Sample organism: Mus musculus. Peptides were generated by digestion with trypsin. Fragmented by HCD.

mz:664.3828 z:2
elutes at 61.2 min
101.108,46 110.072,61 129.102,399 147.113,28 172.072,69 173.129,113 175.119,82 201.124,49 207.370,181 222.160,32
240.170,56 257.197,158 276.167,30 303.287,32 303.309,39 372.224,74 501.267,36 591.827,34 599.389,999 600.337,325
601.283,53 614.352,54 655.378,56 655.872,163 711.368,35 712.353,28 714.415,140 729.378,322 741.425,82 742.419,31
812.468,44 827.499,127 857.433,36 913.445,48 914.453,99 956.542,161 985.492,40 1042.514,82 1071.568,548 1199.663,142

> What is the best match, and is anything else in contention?
KKDELDPLLTR, probability 99%

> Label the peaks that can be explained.
101.108 [a1], 175.119 [y1], 240.170 [b2-NH3], 257.197 [b2], 276.167 [y2], 372.224 [b3], 501.267 [b4], 591.827 [y10-NH3^2], 599.389 [y5], 600.337 [y10^2], 614.352 [b5], 655.378 [precursor-H2O^2], 655.872 [precursor-NH3^2], 711.368 [b6-H2O], 712.353 [b6-NH3], 714.415 [y6], 729.378 [b6], 827.499 [y7], 956.542 [y8], 1071.568 [y9], 1199.663 [y10]

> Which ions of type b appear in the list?
b2, b3, b4, b5 and b6.

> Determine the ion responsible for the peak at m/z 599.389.
The peak at m/z 599.389 belongs to y5, i.e. the last 5 residues (PLLTR), charge 1+.

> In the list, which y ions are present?
y1, y2, y5, y6, y7, y8, y9 and y10.

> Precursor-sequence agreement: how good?
m/z (calc) = 664.3826; error = +0.2 ppm.